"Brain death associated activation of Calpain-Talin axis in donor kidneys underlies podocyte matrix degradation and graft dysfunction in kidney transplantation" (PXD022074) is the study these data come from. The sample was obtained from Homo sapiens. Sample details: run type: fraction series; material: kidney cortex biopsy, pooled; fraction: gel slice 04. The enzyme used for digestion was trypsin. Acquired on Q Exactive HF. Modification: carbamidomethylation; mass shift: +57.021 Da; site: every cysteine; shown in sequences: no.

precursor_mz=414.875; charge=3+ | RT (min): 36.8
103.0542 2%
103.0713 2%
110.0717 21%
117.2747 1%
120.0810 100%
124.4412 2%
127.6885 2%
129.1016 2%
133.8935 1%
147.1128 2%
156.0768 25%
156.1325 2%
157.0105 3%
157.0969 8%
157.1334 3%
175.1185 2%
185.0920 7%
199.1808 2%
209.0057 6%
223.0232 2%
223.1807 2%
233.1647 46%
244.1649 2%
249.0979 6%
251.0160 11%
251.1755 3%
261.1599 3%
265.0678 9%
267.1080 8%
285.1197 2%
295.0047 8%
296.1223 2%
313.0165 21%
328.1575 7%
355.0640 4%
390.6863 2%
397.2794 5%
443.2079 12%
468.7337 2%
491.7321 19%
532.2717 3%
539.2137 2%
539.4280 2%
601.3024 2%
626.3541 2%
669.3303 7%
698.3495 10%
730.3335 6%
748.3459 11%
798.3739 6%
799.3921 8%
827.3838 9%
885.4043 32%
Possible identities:
1) FLPSELRDEH (confident, 99%)
PTMs: none; Formula: C55H83N15O18; Calculated monoisotopic mass: 1241.6041 Da; Explained intensity: 68%; Bond coverage: 6 of 9; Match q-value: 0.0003; Taxon: Homo sapiens; Precursor neutral mass: 1241.603 Da; Order not shown by the fragments: F1-L2, L6-D8
Assignments: y1 +H (156.0768), y2 +E (285.1197), y5 +LRD (669.3303), y6 +E (798.3739), y7 +S (885.4043), y7(2+) (443.2079), y8(2+) +P (491.7321), y8(3+) (328.1575), b2 +FL (261.1599), y2-H2O (267.1080), y6-H2O(2+) (390.6863), a2 (233.1647), int(PS-CO) (157.0969), int(PS) (185.0920), int(PSELRD) (698.3495), H immonium (110.0717), F immonium (120.0810)